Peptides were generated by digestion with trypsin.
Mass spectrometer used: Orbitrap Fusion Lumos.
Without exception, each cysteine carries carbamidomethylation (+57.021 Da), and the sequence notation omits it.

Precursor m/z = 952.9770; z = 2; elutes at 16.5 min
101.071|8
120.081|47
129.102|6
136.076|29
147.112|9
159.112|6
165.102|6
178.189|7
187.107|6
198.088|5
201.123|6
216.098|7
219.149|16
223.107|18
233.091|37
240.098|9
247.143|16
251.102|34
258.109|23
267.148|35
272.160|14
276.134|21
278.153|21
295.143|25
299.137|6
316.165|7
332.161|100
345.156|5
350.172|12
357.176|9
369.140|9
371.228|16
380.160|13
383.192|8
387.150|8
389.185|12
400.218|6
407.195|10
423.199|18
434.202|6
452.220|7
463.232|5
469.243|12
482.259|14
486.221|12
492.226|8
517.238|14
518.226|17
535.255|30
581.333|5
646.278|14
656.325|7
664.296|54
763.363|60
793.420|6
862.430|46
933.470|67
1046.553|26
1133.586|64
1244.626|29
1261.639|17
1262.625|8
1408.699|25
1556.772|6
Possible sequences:
#1 YSVFFQSLAVVEQEMK (99%)
PTMs: none
Molecular formula: C88H133N19O26S
Calculated mass: 1903.9390 Da
Share of listed intensity explained: 88%
Bonds covered: 14 of 15
Precursor neutral mass: 1903.939 Da
Residues whose order the peaks leave open: Y1-S2
Fragment annotation: imm. Q = 101.07 | imm. F = 120.08 | y1-H2O = 129.10 | imm. Y = 136.08 | y1 = 147.11 | int. SV-CO = 159.11 | int. SV = 187.11 | int. QS-H2O = 198.09 | int. SL = 201.12 | int. QS = 216.10 | int. VF-CO = 219.15 | a2 = 223.11 | b2-H2O = 233.09 | int. EQ-H2O = 240.10 | int. VF = 247.14 | b2 = 251.10 | int. EQ = 258.11 | int. FF-CO = 267.15 | int. SLA = 272.16 | int. FQ = 276.13 | y2 = 278.15 | int. FF = 295.14 | b3-H2O = 332.16 | b3 = 350.17 | int. VEQ = 357.18 | int. EQE-H2O = 369.14 | int. SLAV = 371.23 | int. EQE = 387.15 | y3-H2O = 389.19 | int. QSLA = 400.22 | y3 = 407.20 | int. FFQ = 423.20 | int. VEQE = 486.22 | y4-H2O = 517.24 | y4-NH3 = 518.23 | y4 = 535.26 | y5 = 664.30 | y6 = 763.36 | y7 = 862.43 | y8 = 933.47 | y9 = 1046.55 | y10 = 1133.59 | y11-NH3 = 1244.63 | y11 = 1261.64 | y12 = 1408.70